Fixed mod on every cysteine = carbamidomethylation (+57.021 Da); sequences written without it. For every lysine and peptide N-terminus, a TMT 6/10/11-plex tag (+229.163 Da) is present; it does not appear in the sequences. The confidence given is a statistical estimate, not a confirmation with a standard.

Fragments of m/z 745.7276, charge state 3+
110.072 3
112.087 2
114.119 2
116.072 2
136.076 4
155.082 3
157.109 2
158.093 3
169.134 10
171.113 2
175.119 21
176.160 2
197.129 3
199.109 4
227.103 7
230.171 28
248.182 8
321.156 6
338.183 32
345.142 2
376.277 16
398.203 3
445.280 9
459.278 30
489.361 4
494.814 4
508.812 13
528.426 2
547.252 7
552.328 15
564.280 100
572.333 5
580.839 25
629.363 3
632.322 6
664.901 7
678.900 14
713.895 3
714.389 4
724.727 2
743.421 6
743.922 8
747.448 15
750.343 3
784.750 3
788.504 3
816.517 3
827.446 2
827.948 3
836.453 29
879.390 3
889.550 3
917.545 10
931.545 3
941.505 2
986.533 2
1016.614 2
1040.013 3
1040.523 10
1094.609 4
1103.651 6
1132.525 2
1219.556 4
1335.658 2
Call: KNSEVSGPVEADPEYR
Match probability: 99%
Other possibilities: n/a
Mods: only the fixed ones; Molecular formula: C91[13C]8H157N23[15N]2O33; Calculated mass: 2234.1585 Da; Precursor mass error: +1.1 ppm; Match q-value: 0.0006; Protein's organism: Oreochromis niloticus; Observed mass: 2234.161 Da
Explained peaks:
110.072 3 ?
112.087 2 Imm-R-NH3
114.119 2 ?
116.072 2 ?
136.076 4 Imm-Y
155.082 3 internal GP
157.109 2 y1-H2O
158.093 3 y1-NH3
169.134 10 internal PV-CO
171.113 2 ?
175.119 21 y1
176.160 2 ?
197.129 3 internal PV
199.109 4 internal PE-CO
227.103 7 internal PE
230.171 28 intact tag
248.182 8 ?
321.156 6 y2-NH3
338.183 32 y2
345.142 2 ?
376.277 16 ?
398.203 3 ?
445.280 9 ?
459.278 30 b4++
489.361 4 ?
494.814 4 ?
508.812 13 b5++
528.426 2 ?
547.252 7 y4-NH3
552.328 15 b6++
564.280 100 y4
572.333 5 ?
580.839 25 b7++
629.363 3 b8++
632.322 6 ?
664.901 7 ?
678.900 14 b9++
713.895 3 ?
714.389 4 ?
724.727 2 ?
743.421 6 b10++
743.922 8 b10++ M+1
747.448 15 ?
750.343 3 y6
784.750 3 ?
788.504 3 b3
816.517 3 ?
827.446 2 b12-H2O++
827.948 3 b12-NH3++
836.453 29 b12++
879.390 3 y7
889.550 3 a4
917.545 10 b4
931.545 3 ?
941.505 2 ?
986.533 2 ?
1016.614 2 b5
1040.013 3 ?
1040.523 10 ?
1094.609 4 ?
1103.651 6 b6
1132.525 2 y10
1219.556 4 y11
1335.658 2 ?

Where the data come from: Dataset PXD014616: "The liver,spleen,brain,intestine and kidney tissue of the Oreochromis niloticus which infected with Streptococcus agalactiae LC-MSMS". Species sampled: Oreochromis niloticus niloticus. Conditions of this sample: fraction: 5. The proteins were cleaved with trypsin. MS instrument: Q Exactive | fragmentation: HCD.